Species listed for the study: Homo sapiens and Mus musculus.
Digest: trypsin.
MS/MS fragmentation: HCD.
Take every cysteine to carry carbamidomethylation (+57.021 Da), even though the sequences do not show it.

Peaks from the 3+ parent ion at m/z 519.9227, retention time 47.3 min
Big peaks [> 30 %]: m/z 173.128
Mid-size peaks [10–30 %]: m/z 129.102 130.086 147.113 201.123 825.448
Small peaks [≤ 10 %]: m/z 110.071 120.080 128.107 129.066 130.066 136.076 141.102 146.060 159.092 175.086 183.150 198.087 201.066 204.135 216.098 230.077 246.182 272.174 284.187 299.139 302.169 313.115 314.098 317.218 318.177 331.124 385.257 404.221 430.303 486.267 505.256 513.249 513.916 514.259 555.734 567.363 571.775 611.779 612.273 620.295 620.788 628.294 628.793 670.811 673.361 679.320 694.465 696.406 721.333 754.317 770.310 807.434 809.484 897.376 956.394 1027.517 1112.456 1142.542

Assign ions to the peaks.
- 110.07: immonium H
- 129.10: y1-18
- 130.09: y1-17
- 147.11: y1
- 159.09: immonium W
- 173.13: a2
- 198.09: int TN-18
- 201.12: b2
- 216.10: int TN
- 230.08: int ND
- 246.18: y2
- 284.19: y5^2
- 302.17: b3
- 313.12: int TND-18
- 317.22: y3
- 331.12: int TND
- 404.22: y7-18^2
- 430.30: y4
- 505.26: y8-18^2
- 513.92: prec-18^3
- 514.26: y8^2
- 555.73: b9-18^2
- 567.36: y5
- 571.78: y9^2
- 612.27: b10-18^2
- 620.30: y10-17^2
- 628.79: y10^2
- 670.81: y11-17^2
- 679.32: y11^2
- 696.41: y6
- 807.43: y7-18
- 825.45: y7
- 1027.52: y8
- 1142.54: y9

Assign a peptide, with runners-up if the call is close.
  SLTNDW(ox)EEHLAVK (high, 90%)

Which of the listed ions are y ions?
y1, y2, y3, y4, y5, y6, y7, y8, y9, y10 and y11.

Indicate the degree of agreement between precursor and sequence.
The calculated m/z equals 519.9230; accordingly, the error equals -0.5 ppm.

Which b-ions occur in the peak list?
b2 and b3.